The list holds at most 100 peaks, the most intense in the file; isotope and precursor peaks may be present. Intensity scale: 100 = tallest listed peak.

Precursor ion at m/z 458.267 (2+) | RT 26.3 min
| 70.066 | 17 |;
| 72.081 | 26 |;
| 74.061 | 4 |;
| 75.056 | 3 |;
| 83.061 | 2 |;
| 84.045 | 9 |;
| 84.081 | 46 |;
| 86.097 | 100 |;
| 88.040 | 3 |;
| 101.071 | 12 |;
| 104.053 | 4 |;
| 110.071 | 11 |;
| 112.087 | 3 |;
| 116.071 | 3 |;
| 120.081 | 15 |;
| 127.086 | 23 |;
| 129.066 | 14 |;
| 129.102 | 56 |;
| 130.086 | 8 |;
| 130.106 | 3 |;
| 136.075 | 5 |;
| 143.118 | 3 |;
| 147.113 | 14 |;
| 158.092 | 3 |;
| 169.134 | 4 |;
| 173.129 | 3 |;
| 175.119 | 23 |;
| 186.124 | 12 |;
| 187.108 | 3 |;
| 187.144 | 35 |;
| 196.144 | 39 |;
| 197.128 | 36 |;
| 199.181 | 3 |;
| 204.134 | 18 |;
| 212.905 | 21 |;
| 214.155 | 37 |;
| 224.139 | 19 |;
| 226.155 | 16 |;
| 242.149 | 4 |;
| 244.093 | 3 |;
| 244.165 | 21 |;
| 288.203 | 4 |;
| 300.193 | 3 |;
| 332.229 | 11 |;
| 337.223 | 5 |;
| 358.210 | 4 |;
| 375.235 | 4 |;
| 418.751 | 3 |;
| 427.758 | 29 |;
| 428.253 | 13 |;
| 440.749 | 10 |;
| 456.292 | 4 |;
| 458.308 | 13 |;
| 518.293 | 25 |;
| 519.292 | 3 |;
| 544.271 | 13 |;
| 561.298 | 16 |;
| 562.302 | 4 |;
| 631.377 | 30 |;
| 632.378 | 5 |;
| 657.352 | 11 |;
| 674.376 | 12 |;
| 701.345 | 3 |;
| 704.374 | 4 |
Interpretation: QILGEK[+43.0058]GK, likely, 80%
Annotation:
imm. L/I 86.097
y1-H2O 129.102
imm. K-NH3 84.081
a2 214.155
b2-H2O 224.139
y2 204.134
y5 561.298
y1 147.113
y5-NH3 544.271
y6 674.376
y2-H2O 186.124
a1 101.071
y6-NH3 657.352
imm. E-H2O 84.045
y1-NH3 130.086
b3-H2O 337.223
b2 242.149
y3-NH3 358.210
y3 375.235
y5 M+1 562.302
y1-H2O M+1 130.106
y2-NH3 187.108

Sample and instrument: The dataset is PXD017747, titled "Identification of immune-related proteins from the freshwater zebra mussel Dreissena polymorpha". The biological material was derived from Dreissena polymorpha. enzyme=trypsin. Instrument = Q Exactive HF.